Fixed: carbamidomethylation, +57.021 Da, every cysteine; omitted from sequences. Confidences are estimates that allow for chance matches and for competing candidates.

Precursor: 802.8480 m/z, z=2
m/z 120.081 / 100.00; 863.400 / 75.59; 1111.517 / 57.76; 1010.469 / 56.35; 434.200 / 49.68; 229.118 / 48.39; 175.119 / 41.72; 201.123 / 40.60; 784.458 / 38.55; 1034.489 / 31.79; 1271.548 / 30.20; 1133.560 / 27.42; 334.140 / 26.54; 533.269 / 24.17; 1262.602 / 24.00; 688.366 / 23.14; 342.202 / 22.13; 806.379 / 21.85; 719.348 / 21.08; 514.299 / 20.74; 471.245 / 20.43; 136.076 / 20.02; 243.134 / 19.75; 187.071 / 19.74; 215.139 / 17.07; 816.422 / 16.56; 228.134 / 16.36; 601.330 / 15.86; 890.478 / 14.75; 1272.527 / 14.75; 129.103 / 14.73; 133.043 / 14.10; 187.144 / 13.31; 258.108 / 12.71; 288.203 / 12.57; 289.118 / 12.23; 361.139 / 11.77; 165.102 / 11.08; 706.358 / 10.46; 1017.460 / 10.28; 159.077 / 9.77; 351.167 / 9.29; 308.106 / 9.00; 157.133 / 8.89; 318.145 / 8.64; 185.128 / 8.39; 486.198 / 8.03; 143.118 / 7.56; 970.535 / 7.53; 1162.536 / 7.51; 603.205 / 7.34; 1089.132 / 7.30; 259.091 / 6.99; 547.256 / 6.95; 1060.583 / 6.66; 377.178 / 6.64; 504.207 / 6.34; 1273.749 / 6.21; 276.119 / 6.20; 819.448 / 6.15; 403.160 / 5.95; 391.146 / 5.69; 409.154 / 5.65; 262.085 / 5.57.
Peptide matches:
  DAFCTFGSWVGSDR (confident, 99%)
Modifications: only the fixed ones; Calculated monoisotopic mass: 1603.6725 Da; Error: +5.5 ppm; Explained intensity: 47%; Backbone bonds with an ion: 11 of 13; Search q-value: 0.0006; Measured neutral mass: 1603.681 Da; Residues the ladder does not order: D1-A2, S12-D13
Peak labels: y1 (175.119); y3 (377.178); y4 (434.200); y5 (533.269); y6 (719.348); y7 (806.379); y8 (863.400); y9 (1010.469); y10 (1111.517); y11 (1271.548); b2 (187.071); b3 (334.140); y10-H2O 2+ (547.256); a2 (159.077); int CT (262.085); int FC (308.106); int FCT-H2O (391.146); int FCT (409.154); immonium F (120.081); immonium C(cam) (133.043)

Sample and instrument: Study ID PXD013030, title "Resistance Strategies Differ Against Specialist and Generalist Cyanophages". Conditions of this sample: organism: Synechococcus; treatment: cyanophage infection. The peptides result from digestion with trypsin. Spectra from Q Exactive, fragmentation method HCD.